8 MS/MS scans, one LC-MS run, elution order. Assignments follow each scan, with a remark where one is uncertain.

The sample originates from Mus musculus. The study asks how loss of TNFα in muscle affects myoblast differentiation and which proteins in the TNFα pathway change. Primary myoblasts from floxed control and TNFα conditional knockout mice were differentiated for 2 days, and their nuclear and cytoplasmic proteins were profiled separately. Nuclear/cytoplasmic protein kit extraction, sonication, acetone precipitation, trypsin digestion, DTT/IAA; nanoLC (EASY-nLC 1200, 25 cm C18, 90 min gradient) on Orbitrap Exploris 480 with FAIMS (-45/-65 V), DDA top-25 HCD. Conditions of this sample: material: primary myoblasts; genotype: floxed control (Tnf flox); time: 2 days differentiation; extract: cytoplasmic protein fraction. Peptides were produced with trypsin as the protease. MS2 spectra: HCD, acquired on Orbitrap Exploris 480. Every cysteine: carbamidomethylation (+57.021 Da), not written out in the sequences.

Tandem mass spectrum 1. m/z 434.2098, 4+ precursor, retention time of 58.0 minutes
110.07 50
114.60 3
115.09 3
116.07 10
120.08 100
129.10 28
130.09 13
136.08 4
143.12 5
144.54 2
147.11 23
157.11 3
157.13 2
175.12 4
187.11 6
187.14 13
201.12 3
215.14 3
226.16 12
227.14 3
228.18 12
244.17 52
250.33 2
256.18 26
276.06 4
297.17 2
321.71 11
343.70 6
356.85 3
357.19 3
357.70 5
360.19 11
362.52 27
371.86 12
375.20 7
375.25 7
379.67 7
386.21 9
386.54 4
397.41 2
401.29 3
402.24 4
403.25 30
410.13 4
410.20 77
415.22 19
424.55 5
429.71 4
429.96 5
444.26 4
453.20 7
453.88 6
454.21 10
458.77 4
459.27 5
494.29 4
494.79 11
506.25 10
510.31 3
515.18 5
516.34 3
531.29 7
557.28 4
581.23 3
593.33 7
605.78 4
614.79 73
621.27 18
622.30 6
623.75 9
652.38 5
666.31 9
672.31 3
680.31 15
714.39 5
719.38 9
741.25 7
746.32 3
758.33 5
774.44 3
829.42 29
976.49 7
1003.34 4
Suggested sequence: RVFIT[Dehydrated]DDFHDMMPK, 0.60; else RVFITD[Dehydrated]DFHDMMPK, 0.25
Too few site-determining ions to place the modification firmly.
Species: Mus musculus
Peak assignments for the first candidate:
110.07 immonium H
120.08 b2-NH3^2
129.10 y1-H2O
130.09 y1-NH3
147.11 y1
226.16 y2-H2O
227.14 y2-NH3
228.18 a2
244.17 y2
256.18 b2
357.70 b6^2
371.86 b9^3
375.20 y3
375.25 a3
379.67 y6^2
403.25 b3
410.20 b10^3
415.22 b7^2
429.71 prec-H2O^4
429.96 prec-H2O^4 isotope
453.20 y7^2
453.88 b11^3
454.21 b11^3 isotope
506.25 y4
557.28 b9^2
605.78 b10-H2O^2
614.79 b10^2
621.27 y5
680.31 b11^2
714.39 b6
758.33 y6
829.42 b7
976.49 b8

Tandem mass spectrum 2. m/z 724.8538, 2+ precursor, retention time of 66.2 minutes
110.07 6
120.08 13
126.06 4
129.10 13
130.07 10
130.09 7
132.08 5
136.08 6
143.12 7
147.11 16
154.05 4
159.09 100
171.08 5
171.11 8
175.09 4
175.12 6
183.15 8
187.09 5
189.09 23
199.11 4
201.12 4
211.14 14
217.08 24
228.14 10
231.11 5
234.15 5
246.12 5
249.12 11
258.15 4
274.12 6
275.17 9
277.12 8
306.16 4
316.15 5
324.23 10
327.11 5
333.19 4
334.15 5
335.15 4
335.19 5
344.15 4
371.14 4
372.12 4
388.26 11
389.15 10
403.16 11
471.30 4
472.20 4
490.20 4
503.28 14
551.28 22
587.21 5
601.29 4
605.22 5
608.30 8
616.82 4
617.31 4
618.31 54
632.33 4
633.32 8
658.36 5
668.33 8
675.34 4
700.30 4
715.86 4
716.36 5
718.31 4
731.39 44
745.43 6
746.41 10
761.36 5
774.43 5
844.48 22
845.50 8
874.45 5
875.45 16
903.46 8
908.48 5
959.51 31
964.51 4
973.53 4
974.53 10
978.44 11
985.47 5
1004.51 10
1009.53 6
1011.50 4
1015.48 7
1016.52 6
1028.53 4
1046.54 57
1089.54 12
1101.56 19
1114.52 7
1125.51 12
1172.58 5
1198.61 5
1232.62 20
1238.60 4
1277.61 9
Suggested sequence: SEWSDLLN[Deamidated]DLQK, 0.90
Modified residues: deamidation on N8 | Precursor error: +6.9 ppm | Species: Mus musculus
Peak assignments:
129.10 y1-H2O
130.09 y1-NH3
147.11 y1
159.09 immonium W
189.09 a2
217.08 b2
246.12 internal WS-CO
258.15 y2-NH3
274.12 internal WS
275.17 y2
316.15 internal SDL
344.15 internal LN[Deamidated]D
371.14 internal WSD-H2O
388.26 y3
389.15 internal WSD
403.16 b3
472.20 internal N[Deamidated]DLQ
490.20 b4
503.28 y4
587.21 b5-H2O
601.29 y5-NH3
605.22 b5
608.30 y10-NH3^2
616.82 y10^2
618.31 y5
700.30 b6-H2O
718.31 b6
731.39 y6
844.48 y7
959.51 y8
1028.53 y9-H2O
1046.54 y9
1232.62 y10

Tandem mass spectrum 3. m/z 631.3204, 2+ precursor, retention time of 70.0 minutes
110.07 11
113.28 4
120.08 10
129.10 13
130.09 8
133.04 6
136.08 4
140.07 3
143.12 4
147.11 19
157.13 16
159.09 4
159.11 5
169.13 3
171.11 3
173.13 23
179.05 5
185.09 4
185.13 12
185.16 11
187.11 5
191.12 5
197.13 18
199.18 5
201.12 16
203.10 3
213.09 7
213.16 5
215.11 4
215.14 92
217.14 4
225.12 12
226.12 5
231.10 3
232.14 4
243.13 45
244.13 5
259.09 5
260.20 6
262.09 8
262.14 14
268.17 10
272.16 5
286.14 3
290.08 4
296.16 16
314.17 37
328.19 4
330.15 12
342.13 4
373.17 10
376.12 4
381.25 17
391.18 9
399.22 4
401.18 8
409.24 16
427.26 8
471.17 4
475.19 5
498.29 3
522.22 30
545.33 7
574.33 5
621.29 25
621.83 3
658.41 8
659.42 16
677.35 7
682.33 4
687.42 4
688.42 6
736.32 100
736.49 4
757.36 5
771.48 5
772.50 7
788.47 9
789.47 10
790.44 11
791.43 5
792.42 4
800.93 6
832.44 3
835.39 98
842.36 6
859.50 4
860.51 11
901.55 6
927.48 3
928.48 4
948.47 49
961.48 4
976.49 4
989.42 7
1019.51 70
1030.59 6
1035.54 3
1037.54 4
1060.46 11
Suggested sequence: ELALVDVMEDK, 0.99
Modified residues: none | Precursor error: -0.7 ppm | Species: Mus musculus
Peak assignments:
129.10 y1-H2O
130.09 y1-NH3
147.11 y1
157.13 internal LA-CO
185.13 internal LA
185.16 internal LV-CO
213.16 internal LV
215.14 a2
225.12 b2-H2O
243.13 b2
262.14 y2
296.16 b3-H2O
314.17 b3
328.19 internal LVD
373.17 y3-H2O
376.12 internal MED
391.18 y3
409.24 b4-H2O
427.26 b4
475.19 internal DVME
522.22 y4
621.29 y5
736.32 y6
835.39 y7
948.47 y8
1019.51 y9

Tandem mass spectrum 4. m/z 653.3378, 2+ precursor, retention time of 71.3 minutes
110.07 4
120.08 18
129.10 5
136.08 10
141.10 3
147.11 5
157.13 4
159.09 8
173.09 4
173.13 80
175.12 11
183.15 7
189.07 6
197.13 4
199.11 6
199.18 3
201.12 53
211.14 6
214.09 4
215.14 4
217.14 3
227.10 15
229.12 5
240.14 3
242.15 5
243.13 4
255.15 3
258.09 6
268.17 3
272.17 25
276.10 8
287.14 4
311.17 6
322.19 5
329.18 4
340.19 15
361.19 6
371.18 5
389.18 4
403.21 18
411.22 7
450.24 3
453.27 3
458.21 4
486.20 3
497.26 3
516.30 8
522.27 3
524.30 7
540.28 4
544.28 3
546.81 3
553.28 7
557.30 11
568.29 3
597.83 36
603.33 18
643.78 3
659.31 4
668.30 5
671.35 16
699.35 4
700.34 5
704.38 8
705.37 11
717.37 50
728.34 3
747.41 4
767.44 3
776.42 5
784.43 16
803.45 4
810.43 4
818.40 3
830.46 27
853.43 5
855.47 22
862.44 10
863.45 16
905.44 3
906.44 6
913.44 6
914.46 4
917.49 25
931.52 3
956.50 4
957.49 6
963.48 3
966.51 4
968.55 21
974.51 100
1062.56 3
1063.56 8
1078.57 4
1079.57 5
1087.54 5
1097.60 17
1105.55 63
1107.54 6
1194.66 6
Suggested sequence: SLMGSINSIMPR, 0.99
Modified residues: none | Precursor error: +2.3 ppm | Species: Mus musculus
Peak assignments:
173.13 a2
175.12 y1
189.07 internal MG
201.12 b2
255.15 y2-NH3
258.09 internal MGS-H2O
272.17 y2
276.10 internal MGS
361.19 a4
371.18 b4-H2O
389.18 b4
403.21 y3
450.24 y8-H2O^2
458.21 b5-H2O
516.30 y4
544.28 y10-H2O^2
553.28 y10^2
603.33 y5
699.35 y6-H2O
700.34 y6-NH3
717.37 y6
830.46 y7
917.49 y8
956.50 y9-H2O
957.49 y9-NH3
974.51 y9
1087.54 y10-H2O
1105.55 y10

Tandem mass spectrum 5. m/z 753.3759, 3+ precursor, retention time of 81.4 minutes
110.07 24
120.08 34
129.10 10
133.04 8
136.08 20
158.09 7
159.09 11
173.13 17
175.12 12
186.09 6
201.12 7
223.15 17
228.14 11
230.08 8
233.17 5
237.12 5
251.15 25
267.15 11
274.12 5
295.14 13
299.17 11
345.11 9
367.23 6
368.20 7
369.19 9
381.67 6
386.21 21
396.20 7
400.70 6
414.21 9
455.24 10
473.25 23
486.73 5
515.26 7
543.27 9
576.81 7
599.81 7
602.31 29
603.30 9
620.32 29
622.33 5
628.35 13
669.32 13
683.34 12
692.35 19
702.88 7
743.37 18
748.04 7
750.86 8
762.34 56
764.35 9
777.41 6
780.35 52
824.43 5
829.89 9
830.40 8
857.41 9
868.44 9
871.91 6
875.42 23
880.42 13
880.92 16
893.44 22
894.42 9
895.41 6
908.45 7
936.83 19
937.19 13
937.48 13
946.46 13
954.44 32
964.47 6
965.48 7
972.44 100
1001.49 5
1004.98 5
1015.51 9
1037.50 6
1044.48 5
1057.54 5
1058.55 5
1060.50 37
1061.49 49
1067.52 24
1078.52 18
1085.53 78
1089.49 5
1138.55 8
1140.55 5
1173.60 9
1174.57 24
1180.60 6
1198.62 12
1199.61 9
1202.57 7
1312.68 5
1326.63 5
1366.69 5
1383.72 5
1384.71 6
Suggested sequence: none found

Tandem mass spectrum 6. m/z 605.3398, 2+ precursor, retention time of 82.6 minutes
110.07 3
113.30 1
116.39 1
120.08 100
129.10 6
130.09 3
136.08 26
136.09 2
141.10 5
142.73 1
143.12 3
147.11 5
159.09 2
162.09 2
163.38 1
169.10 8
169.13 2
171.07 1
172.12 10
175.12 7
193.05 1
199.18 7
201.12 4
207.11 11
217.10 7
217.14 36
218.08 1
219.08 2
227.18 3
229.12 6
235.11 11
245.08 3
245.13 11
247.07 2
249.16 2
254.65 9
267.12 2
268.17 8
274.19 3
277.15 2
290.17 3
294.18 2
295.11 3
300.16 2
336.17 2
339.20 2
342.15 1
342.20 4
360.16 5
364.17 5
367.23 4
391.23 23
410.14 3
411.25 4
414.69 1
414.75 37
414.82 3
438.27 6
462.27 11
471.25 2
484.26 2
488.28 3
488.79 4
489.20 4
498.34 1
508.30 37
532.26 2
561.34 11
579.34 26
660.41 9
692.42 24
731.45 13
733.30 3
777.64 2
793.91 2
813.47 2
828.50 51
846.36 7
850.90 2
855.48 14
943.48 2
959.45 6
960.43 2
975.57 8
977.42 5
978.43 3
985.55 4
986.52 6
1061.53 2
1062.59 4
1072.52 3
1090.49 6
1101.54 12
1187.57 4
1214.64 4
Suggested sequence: FSFPAVVAPFK, 0.99
Modified residues: none | Precursor error: +4.7 ppm | Species: Mus musculus
Peak assignments:
120.08 immonium F
129.10 y1-H2O
130.09 y1-NH3
141.10 internal PA-CO
147.11 y1
169.10 internal PA
207.11 a2
217.10 b2-H2O
235.11 b2
245.13 internal FP
268.17 internal PAV
277.15 y2-NH3
294.18 y2
364.17 b3-H2O
367.23 internal PAVV
391.23 y3
414.75 y8^2
438.27 internal PAVVA
462.27 y4
488.28 y9^2
532.26 b5-H2O
561.34 y5
660.41 y6
731.45 y7
828.50 y8
975.57 y9
1062.59 y10

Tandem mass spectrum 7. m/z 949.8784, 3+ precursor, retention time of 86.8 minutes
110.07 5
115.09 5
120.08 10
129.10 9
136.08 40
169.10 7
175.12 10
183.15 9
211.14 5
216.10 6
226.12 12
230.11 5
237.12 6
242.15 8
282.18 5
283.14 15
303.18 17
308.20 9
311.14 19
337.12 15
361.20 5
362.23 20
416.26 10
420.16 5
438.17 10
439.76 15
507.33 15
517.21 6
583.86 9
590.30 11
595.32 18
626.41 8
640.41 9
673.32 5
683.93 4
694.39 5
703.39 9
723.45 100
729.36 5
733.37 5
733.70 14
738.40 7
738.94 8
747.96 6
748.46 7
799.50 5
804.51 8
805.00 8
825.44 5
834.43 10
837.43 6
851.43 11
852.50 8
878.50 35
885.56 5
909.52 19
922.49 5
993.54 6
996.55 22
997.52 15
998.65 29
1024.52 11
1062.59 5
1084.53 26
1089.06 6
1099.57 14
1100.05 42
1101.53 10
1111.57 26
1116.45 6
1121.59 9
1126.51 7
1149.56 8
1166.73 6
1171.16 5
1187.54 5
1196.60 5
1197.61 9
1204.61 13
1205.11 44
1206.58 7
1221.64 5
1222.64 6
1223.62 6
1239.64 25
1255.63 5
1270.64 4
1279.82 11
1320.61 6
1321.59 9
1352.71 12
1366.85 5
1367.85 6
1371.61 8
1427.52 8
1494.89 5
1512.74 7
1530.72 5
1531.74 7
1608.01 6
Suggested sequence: KAPPLPPALLPALSQLQDSGEPPLIQR selected as M+1, 0.99
Modified residues: none | Species: Mus musculus
Peak assignments:
175.12 y1
282.18 internal PAL
303.18 y2
308.20 internal PPL
362.23 y6^2
416.26 y3
507.33 b5
583.86 b12^2
626.41 y5
640.41 b13^2
683.93 b14^2
723.45 y6
738.94 b15-H2O^2
747.96 b15^2
748.46 b15^2 isotope
804.51 b16^2
852.50 y7
885.56 b9
909.52 y8
996.55 y9
998.65 b10
1062.59 b21^2
1111.57 y10
1166.73 b12
1239.64 y11
1279.82 b13
1352.71 y12
1366.85 b14
1367.85 b14 isotope
1494.89 b15
1608.01 b16

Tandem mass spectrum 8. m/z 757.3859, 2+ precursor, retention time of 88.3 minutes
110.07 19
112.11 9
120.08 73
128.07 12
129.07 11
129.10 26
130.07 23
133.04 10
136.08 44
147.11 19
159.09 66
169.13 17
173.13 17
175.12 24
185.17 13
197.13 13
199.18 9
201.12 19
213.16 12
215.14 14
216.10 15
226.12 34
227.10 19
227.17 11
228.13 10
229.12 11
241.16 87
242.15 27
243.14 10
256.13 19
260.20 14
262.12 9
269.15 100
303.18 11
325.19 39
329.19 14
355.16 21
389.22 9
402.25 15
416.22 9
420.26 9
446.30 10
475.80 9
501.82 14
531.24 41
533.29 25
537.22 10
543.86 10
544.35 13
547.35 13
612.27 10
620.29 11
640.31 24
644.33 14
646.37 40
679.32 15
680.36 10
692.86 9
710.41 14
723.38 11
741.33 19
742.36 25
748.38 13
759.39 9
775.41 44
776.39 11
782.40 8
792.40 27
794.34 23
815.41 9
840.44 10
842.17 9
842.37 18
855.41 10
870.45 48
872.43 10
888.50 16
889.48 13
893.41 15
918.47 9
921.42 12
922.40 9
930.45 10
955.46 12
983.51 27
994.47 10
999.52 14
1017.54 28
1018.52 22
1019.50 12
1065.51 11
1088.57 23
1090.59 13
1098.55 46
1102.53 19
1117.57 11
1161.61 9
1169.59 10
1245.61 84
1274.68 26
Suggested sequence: [Delta:H(2)C(2)]-IEFDICYTSVLK, 0.85
Modified residues: an acetaldehyde adduct on the N-terminus | Precursor error: +2.5 ppm | Species: Mus musculus
Peak assignments:
112.11 a1
120.08 immonium F
129.10 y1-H2O
133.04 immonium C(cam)
136.08 immonium Y
147.11 y1
241.16 a2
260.20 y2
269.15 b2
416.22 b3
446.30 y4
531.24 b4
547.35 y5
644.33 b5
679.32 y11-NH3^2
710.41 y6
748.38 prec-H2O^2
870.45 y7
983.51 y8
1098.55 y9
1245.61 y10